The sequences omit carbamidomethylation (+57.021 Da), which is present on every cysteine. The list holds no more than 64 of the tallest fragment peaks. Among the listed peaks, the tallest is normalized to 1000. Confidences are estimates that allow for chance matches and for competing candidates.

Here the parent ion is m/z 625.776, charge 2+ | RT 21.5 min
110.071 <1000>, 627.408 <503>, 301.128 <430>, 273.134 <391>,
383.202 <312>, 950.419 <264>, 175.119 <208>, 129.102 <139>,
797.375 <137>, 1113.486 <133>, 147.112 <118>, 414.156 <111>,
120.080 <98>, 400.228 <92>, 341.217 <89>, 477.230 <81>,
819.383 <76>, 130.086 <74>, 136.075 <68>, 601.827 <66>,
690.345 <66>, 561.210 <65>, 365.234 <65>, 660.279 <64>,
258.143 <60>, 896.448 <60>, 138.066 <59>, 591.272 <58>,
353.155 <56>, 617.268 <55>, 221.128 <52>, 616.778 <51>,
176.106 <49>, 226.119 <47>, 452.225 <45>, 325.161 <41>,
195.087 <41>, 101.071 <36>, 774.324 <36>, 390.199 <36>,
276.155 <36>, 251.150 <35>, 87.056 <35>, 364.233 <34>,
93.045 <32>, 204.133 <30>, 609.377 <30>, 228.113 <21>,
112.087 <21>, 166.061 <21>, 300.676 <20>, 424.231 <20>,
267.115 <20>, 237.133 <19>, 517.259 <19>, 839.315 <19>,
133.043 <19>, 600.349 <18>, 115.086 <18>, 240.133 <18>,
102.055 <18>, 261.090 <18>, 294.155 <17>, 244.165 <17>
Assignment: HYMEVNSNEK
ID confidence: very high
Modifications: none; Elemental formula: C52H79N15O19S; Monoisotopic mass: 1249.5397 Da; Source protein: Shugoshin 2 (SGO2, Q562F6); Residues: 961-970; Neutral mass: 1249.537 Da
Peak annotations: 110.071 is immonium H; 301.128 is b2; 273.134 is a2; 950.419 is y8; 129.102 is y1-H2O; 1113.486 is y9; 147.112 is y1; 414.156 is b3-H2O; 477.230 is y4; 819.383 is y7; 130.086 is y1-NH3; 136.075 is immonium Y; 690.345 is y6; 561.210 is b4; 660.279 is b5; 258.143 is y2-H2O; 591.272 is y5; 617.268 is precursor-NH3++; 616.778 is precursor-H2O++; 774.324 is b6; 390.199 is y3; 276.155 is y2; 87.056 is immonium N; 102.055 is immonium E; 261.090 is internal ME

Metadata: Species: Homo sapiens. The sample: strain: K562; treatment: none (nuclear proteome); extract: nuclear extract, FASP digest; method: label-free, SAX fractionation; fraction: SAX pH 11. The digest was prepared with trypsin. Precursors were fragmented using HCD.